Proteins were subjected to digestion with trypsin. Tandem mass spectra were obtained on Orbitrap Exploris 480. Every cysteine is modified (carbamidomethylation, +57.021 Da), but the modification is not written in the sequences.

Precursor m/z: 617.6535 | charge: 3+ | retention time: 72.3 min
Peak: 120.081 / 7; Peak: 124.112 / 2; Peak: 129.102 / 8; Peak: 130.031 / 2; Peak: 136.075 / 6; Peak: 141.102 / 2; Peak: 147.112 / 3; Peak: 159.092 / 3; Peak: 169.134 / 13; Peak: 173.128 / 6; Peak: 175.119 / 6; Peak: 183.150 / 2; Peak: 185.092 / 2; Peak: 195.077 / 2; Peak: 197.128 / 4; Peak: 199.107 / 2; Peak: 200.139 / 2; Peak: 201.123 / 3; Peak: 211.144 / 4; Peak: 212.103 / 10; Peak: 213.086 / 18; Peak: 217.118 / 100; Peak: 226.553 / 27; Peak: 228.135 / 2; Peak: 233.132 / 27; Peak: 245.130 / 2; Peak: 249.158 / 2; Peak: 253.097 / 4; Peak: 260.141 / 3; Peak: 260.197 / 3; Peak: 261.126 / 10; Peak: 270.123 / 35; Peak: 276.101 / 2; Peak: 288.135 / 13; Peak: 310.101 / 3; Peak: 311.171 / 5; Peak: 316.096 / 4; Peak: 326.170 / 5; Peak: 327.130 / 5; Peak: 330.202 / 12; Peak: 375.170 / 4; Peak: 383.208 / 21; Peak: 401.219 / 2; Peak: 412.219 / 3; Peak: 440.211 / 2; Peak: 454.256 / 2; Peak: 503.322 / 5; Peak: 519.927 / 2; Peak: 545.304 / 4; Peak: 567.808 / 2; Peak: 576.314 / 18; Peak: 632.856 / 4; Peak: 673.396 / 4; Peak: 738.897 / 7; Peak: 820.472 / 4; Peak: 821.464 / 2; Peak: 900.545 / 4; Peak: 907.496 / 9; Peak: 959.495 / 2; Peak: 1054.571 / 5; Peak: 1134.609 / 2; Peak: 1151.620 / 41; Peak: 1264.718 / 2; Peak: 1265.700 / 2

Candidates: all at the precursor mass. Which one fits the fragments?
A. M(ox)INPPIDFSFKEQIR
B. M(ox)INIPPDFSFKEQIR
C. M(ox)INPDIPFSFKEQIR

Select C (M(ox)INPDIPFSFKEQIR).

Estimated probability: 99%
Labelled peaks:
y1 175.119
y4 545.304
y5 673.396
y6 820.472
y7 907.496
y7++ 454.256
y8 1054.571
y9 1151.620
y9++ 576.314
y10 1264.718
y10++ 632.856
y12++ 738.897
b2 261.126
b3 375.170
y9-NH3++ 567.808
b2-CH4SO 197.128
b3-CH4SO 311.171
a2 233.132
int(PDI) 326.170
int(NPD) 327.130
int(INPD) 440.211
imm(F) 120.081